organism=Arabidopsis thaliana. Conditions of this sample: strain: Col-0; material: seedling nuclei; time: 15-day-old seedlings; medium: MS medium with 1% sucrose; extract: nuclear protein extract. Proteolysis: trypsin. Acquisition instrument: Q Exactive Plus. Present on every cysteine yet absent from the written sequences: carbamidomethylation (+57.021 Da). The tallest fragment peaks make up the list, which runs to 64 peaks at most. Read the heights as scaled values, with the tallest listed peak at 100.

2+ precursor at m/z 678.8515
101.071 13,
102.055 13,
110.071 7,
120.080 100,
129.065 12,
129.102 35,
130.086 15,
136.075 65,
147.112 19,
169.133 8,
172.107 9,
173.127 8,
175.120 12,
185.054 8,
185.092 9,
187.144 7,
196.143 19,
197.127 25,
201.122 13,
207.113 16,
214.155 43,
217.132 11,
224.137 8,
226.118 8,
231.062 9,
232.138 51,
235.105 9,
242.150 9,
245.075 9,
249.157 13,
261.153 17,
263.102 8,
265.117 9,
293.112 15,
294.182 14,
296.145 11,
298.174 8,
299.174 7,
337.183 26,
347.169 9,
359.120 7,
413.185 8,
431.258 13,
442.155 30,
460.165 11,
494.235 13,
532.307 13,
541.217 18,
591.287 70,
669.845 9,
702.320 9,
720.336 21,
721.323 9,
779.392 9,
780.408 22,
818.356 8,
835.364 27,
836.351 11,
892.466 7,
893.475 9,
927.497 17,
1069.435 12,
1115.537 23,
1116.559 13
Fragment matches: 101.071 = a1; 120.080 = F immonium; 129.102 = y1-H2O; 130.086 = y1-NH3; 147.112 = y1; 214.155 = a2; 224.137 = b2-H2O; 242.150 = b2; 261.153 = y2; 299.174 = b3; 413.185 = b4-NH3; 431.258 = y4; 532.307 = y5; 669.845 = parent-H2O²⁺; 780.408 = y7; 927.497 = y8; 1115.537 = y10
Peptide call: QIGMFTFTGLNK, probability 99%
Modified residues: none
Molecular formula: C62H97N15O17S
Explained intensity: 34%
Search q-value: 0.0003
Order not fixed by the main ion series: Q1-I2, T6-F7, G9-L10